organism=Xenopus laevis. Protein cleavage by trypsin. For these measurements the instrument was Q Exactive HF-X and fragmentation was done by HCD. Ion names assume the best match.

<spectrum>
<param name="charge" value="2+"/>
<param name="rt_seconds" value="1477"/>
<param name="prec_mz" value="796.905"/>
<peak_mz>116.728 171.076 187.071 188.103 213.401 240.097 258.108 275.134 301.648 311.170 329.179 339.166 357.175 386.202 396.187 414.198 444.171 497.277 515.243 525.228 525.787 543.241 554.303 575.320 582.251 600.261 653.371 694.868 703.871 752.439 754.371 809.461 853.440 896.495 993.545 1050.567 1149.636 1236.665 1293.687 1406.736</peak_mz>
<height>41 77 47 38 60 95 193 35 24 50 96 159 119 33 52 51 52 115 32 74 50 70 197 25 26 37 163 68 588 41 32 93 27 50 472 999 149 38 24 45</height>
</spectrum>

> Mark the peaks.
y5 497.277
y6 +G 554.303
y7 +V 653.371
y8 +V 752.439
y9 +G 809.461
y10 +S 896.495
y11 +P 993.545
y12 +G 1050.567
y12++ 525.787
y13 +V 1149.636
y13++ 575.320
y14 +S 1236.665
y15 +G 1293.687
y16 +P[+15.9949] 1406.736
y16++ 703.871
b2 +GE 187.071
b5 +P[+15.9949]GS 444.171
b6 +V 543.241
b7 +G 600.261
y16-H2O++ 694.868
b6-H2O 525.228
b7-H2O 582.251
a6 515.243
internal P[+15.9949]G 171.076
internal P[+15.9949]GS-H2O 240.097
internal P[+15.9949]GS 258.108
internal P[+15.9949]GSV 357.175
internal P[+15.9949]GSVG 414.198

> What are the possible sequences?
GEP[+15.9949]GSVGPSGVVGPAGPR 0.90

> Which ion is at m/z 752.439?
The peak at m/z 752.439 is the ion y8, which here means the last 8 residues (VVGPAGPR), charge 1+.